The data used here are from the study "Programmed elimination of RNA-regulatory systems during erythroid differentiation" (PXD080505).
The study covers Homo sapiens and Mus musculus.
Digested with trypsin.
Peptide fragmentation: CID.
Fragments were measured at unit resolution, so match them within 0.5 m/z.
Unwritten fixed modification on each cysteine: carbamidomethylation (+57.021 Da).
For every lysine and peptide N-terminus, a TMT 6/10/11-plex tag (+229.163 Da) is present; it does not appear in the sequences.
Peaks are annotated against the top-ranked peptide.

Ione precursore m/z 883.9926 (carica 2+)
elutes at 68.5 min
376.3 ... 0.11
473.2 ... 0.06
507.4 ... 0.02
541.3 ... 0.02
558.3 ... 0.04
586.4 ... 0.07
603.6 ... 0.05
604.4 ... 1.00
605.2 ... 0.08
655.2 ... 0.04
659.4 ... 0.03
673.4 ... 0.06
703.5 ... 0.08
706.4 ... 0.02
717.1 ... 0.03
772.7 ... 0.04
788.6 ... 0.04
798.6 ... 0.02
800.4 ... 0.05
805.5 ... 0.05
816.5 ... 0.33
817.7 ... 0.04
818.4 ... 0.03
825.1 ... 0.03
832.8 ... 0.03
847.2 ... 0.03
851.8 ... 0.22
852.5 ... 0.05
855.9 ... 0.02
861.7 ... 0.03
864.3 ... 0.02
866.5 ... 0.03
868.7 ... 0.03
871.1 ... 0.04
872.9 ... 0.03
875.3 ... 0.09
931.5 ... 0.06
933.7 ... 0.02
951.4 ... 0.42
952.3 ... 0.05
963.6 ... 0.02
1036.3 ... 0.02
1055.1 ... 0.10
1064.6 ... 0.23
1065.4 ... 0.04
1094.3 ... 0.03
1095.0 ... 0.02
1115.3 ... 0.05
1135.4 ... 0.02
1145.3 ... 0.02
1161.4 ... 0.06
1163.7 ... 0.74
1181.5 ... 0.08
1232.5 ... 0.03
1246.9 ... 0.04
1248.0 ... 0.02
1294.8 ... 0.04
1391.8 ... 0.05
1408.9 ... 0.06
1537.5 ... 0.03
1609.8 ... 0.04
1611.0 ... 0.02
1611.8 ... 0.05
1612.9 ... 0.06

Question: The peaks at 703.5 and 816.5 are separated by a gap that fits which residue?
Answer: The observed gap, 113.0, agrees with the residue mass of leucine or isoleucine (L/I), 113.1.

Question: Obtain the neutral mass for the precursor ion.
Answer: By the relation M = (m/z − 1.00728) × 2, M is 1765.971 Da.

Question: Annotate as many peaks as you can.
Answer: 376.3 = y1, 507.4 = y2, 604.4 = y3, 703.5 = y4, 816.5 = y5, 931.5 = y6, 1181.5 = y8, 1294.8 = y9, 1408.9 = y10, 473.2 = b2, 673.4 = b4, 951.4 = b6, 1064.6 = b7, 1163.7 = b8, 798.6 = y5-18, 818.4 = b5-18, 558.3 = a3, 875.3 = p-18(2+), 605.2 = y3 iso1, 817.7 = y5 iso1, 952.3 = b6 iso1

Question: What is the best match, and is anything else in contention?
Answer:
1. ENLSYDLVPMK | 0.99